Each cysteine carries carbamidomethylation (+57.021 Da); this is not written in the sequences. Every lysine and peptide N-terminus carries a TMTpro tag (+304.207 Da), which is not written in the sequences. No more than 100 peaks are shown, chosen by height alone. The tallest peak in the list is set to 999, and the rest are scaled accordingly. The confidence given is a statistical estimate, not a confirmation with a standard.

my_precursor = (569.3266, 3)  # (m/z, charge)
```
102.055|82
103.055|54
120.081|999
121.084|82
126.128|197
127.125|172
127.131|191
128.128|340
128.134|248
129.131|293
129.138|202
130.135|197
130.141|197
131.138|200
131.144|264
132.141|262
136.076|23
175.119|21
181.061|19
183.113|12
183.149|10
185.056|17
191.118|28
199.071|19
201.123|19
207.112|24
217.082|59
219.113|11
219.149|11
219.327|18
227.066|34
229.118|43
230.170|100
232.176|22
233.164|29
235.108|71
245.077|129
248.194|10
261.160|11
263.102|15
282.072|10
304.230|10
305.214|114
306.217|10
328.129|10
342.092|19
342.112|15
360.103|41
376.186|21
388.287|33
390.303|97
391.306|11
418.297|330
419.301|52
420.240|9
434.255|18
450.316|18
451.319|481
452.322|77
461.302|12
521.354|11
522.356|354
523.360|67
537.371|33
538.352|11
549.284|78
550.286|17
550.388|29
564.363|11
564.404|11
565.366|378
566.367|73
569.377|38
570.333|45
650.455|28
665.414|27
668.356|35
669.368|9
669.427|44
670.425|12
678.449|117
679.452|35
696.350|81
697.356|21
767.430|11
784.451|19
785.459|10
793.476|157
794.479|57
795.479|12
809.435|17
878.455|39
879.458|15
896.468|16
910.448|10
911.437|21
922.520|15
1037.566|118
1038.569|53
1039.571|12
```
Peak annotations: y1 +K = 451.32 | y2 +A = 522.36 | y3 +F = 669.43 | y4 +D = 784.45 | b1 +I = 418.30 | b2 +F = 565.37 | b3 +I = 678.45 | b4 +D = 793.48 | b5 +E = 922.52 | y4-NH3 = 767.43 | y5-NH3 = 896.47 | a1 = 390.30 | a2 = 537.37 | a3 = 650.46 | int FA-CO = 191.12 | int ID-CO = 201.12 | int DE-CO = 217.08 | int FA = 219.11 | int DE-H2O = 227.07 | int ID = 229.12 | int FI-CO = 233.16 | int DF-CO = 235.11 | int DE = 245.08 | int FI = 261.16 | int DF = 263.10 | int DED-H2O = 342.09 | int DED = 360.10 | int FID = 376.19 | immonium E = 102.06 | immonium F = 120.08 | tag ion = 305.21 | reporter = 126.13 | reporter = 127.13 | reporter = 127.13 | reporter = 128.13 | reporter = 128.13 | reporter = 129.13 | reporter = 129.14 | reporter = 130.14 | reporter = 130.14 | reporter = 131.14 | reporter = 131.14 | reporter = 132.14 | immonium F isotope = 121.08 | tag ion isotope = 306.22 | a1 isotope = 391.31 | b1 isotope = 419.30 | y1 isotope = 452.32 | y2 isotope = 523.36 | b2 isotope = 566.37 | y3 isotope = 670.43 | b3 isotope = 679.45 | y4 isotope = 785.46 | b4 isotope = 794.48 | b4 2nd isotope = 795.48
Candidates, best first:
1) IFIDEDFAK, probability 99%
Monoisotopic mass: 1704.9584 Da; Bond coverage: 8 of 8; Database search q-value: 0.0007; Precursor neutral mass: 1704.958 Da

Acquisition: Taxon: Arabidopsis thaliana. Recorded for this sample: material: seedlings; medium: MS solid medium. Digested with trypsin. Instrument: Q Exactive HF, HCD.